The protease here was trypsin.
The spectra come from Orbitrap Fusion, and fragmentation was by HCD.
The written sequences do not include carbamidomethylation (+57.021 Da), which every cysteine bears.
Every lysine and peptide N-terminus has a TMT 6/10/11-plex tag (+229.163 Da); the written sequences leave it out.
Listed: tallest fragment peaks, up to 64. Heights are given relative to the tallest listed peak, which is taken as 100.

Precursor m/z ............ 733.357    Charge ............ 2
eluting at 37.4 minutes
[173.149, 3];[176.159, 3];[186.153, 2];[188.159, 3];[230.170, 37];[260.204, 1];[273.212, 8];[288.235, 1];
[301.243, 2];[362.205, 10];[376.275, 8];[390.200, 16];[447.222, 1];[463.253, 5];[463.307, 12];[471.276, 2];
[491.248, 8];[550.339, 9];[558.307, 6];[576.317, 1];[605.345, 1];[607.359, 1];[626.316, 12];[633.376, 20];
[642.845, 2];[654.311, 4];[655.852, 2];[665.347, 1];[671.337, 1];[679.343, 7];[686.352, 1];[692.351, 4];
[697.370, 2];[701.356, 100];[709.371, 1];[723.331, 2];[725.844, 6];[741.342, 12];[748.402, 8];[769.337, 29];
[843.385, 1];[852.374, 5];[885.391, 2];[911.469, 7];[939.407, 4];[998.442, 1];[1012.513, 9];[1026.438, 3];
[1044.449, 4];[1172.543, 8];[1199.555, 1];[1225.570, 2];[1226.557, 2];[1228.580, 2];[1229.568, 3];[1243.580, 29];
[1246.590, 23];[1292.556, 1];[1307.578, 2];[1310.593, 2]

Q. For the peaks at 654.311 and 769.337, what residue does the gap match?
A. The two peaks differ by 115.026; this matches aspartate (D), residue mass 115.027.

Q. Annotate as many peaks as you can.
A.
| m/z | ion |
|---|---|
| 701.356 | prec-CH4SO^2 |
| 230.170 | intact tag |
| 769.337 | b4 |
| 633.376 | y4-CH4SO |
| 390.200 | b1 |
| 741.342 | a4 |
| 463.307 | y2 |
| 626.316 | a3 |
| 362.205 | a1 |
| 1012.513 | y7-CH4SO |
| 550.339 | y3 |
| 491.248 | b2 |
| 748.402 | y5-CH4SO |
| 376.275 | y1 |
| 911.469 | y6-CH4SO |
| 463.253 | a2 |
| 852.374 | b5-CH4SO |
| 654.311 | b3 |
| 939.407 | b6-CH4SO |
| 1026.438 | b7-CH4SO |
| 697.370 | y4 |

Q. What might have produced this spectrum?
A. CTYDM(+15.99)SSK
Conf.: 0.99
Competing matches: none

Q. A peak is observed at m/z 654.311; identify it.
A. The ion observed at m/z 654.311 is b3. It represents the first 3 residues (CTY), charge 1+.

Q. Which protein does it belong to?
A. RE15579p (tyn, Q8MS37), residues 465 to 472; number of other genes with the same peptide: 1.